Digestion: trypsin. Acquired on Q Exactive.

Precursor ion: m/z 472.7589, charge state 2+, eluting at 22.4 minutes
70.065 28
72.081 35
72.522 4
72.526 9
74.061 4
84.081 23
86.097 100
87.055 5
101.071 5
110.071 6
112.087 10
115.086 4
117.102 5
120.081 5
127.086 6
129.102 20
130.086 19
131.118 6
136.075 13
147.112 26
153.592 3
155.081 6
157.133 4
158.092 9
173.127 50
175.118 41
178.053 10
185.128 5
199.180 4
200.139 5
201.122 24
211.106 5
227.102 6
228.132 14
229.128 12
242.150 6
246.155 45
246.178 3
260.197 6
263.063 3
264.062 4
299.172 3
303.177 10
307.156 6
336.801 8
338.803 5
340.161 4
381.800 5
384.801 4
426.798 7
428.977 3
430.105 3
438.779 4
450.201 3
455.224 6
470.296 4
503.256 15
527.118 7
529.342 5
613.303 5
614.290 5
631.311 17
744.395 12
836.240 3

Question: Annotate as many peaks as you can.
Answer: y1 at 175.118; y2 at 303.177; y4 at 503.256; y5 at 631.311; y6 at 744.395; b2 at 201.122; y1-NH3 at 158.092; y5-H2O at 613.303; y5-NH3 at 614.290; y5-H2O 2+ at 307.156; a2 at 173.127; imm(L/I) at 86.097; imm(Q) at 101.071; imm(R-NH3) at 112.087

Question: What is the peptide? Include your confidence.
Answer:
1. SLLQAEQR (confidence 0.98)

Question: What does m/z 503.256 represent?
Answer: You are looking at y4 at m/z 503.256, which corresponds to the last 4 residues (AEQR), charge 1+.

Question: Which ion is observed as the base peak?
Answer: Ion imm(L/I) is the peak at m/z 86.097: the immonium ion of leucine or isoleucine.